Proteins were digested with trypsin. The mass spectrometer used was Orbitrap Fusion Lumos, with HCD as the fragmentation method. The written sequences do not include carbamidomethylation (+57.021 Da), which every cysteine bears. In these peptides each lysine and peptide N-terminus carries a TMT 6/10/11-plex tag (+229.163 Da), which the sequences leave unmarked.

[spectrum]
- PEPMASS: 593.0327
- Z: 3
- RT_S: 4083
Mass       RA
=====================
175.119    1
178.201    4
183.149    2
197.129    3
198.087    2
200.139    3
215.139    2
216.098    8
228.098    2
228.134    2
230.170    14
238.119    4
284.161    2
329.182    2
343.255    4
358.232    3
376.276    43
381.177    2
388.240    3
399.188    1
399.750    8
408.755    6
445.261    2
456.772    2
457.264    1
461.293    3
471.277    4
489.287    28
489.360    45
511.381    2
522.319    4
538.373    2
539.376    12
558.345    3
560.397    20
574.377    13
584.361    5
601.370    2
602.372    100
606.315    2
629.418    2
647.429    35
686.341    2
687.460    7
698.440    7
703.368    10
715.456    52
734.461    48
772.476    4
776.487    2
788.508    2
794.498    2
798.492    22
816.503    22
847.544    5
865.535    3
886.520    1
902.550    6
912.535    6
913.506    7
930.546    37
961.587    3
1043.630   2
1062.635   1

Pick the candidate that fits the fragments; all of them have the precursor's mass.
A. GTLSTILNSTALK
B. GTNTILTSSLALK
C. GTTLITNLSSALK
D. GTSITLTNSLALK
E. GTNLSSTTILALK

Answer: C
Matched ions (b and y): 4 for A, 6 for B, 15 for C, 4 for D and 4 for E.

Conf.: very strong, 99%
Fragment assignments:
int TL-H2O: 197.129
int TN-H2O: 198.087
int NL-CO: 200.139
int TL: 215.139
int TN: 216.098
int NL: 228.134
cleaved tag: 230.170
int ITN: 329.182
y1: 376.276
b2: 388.240
a3: 461.293
b3-H2O: 471.277
b3: 489.287
y2: 489.360
y3: 560.397
a4: 574.377
b4-H2O: 584.361
b4: 602.372
y4-H2O: 629.418
y4: 647.429
a5: 687.460
b5: 715.456
y5: 734.461
a6: 788.508
b6-H2O: 798.492
b6: 816.503
y6: 847.544
a7: 902.550
b7-H2O: 912.535
b7: 930.546
y7: 961.587
b8: 1043.630
y8: 1062.635